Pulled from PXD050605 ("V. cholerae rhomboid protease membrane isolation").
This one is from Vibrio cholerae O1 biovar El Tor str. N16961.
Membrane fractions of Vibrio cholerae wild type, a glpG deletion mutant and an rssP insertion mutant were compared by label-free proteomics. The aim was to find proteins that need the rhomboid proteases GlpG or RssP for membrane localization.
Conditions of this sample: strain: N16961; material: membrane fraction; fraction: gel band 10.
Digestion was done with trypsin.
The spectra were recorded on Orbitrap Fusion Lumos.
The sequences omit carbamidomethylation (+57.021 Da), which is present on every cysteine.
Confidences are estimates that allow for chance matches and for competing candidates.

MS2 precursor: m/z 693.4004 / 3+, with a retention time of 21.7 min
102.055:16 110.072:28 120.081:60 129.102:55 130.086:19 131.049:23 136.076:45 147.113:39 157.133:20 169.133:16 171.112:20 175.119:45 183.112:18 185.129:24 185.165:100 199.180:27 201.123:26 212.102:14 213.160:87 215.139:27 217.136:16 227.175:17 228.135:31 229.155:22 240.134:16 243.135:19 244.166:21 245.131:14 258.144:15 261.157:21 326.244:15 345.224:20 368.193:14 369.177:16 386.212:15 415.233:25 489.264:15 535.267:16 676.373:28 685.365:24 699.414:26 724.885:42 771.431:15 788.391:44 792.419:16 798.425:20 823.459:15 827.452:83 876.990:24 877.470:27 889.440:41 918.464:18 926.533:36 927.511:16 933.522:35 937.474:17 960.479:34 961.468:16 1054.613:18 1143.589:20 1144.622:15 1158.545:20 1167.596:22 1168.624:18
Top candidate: VLLVANGEDIKVGAPLVEGGK (confidence 90%)
Modifications: none
Precursor error: +0.5 ppm
Taxon: Vibrio cholerae
Stretches of unproven order: V1-L2, V4-I10, G13-A14, P15-L16, V17-E18
Peak identities: 185.165 -> a2; 213.160 -> b2; 827.452 -> y9; 129.102 -> y1-H2O; 147.113 -> y1; 926.533 -> y10; 933.522 -> y19^2; 228.135 -> internal VGA; 699.414 -> y7; 876.990 -> y18^2; 261.157 -> y3; 130.086 -> y1-NH3; 1054.613 -> y11; 102.055 -> E immonium; 489.264 -> y5; 326.244 -> b3